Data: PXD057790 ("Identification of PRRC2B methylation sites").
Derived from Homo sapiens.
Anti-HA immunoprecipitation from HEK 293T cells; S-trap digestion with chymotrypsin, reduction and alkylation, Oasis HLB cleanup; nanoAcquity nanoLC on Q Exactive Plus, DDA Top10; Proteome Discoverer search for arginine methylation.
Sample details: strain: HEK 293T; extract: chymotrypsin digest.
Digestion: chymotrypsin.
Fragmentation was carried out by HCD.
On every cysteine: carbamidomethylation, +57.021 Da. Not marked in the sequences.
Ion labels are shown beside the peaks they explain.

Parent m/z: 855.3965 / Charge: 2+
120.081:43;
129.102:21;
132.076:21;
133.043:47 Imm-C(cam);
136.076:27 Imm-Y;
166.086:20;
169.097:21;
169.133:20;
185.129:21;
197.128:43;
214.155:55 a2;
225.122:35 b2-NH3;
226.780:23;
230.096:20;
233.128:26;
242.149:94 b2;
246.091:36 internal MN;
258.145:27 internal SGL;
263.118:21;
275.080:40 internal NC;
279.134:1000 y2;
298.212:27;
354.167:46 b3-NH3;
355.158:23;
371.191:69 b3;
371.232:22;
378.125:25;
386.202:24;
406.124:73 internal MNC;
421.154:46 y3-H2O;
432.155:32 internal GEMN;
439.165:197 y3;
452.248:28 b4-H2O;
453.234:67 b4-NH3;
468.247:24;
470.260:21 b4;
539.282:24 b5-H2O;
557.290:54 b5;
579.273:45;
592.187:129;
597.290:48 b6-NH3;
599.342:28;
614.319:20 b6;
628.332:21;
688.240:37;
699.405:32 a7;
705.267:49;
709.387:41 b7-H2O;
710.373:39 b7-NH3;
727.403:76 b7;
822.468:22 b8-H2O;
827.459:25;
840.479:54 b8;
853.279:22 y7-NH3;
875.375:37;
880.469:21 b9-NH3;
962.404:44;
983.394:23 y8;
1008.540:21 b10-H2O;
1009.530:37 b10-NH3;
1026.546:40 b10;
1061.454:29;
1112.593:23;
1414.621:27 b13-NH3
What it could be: {"QLEVSGLLGEMNCPY": "99%"}
Mods: only the fixed ones; Calculated monoisotopic mass: 1708.7800 Da; Explained intensity: 74%; Cleavages seen: 10 of 14; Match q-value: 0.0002; Protein match: Protein FAM98A (FAM98A, Q8NCA5); Protein positions: 76-90; Protein's organism: Homo sapiens